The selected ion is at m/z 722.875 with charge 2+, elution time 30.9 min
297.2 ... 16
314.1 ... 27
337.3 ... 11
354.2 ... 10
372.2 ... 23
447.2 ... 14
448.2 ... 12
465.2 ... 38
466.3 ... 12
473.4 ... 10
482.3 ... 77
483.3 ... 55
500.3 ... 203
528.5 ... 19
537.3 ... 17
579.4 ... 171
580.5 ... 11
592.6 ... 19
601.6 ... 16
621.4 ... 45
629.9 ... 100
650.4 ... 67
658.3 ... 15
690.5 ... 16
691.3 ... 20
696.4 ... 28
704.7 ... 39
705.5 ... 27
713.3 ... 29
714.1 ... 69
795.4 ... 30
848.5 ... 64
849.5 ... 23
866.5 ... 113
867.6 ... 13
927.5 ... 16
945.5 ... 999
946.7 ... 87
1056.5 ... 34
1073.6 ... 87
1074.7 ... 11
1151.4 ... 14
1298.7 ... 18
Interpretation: SVGQQPPTAPSTFK
Probability correct: 0.99
Modifications: none | Formula: C64H101N17O21 | Calculated monoisotopic mass: 1443.7358 Da | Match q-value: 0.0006 | Precursor neutral mass: 1443.735 Da
Fragment ions:
ion	m/z
y9	945.5
b5	500.3
y5	579.4
b9	866.5
y12 2+	629.9
y9 M+1	946.7
y10	1073.6
parent-H2O 2+	714.1
y6	650.4
y4-NH3	465.2
y10-NH3	1056.5
b8	795.4
b4	372.2
b13	1298.7
b9 M+1	867.6
y4-NH3 M+1	466.3
y10 M+1	1074.7
y5 M+1	580.5
b4-H2O	354.2

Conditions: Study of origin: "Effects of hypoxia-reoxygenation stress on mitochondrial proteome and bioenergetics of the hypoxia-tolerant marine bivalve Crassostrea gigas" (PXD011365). The sample was prepared from Magallana gigas. Proteolysis: trypsin. Fragmentation was carried out by CID. Fragment tolerance: 0.5 m/z.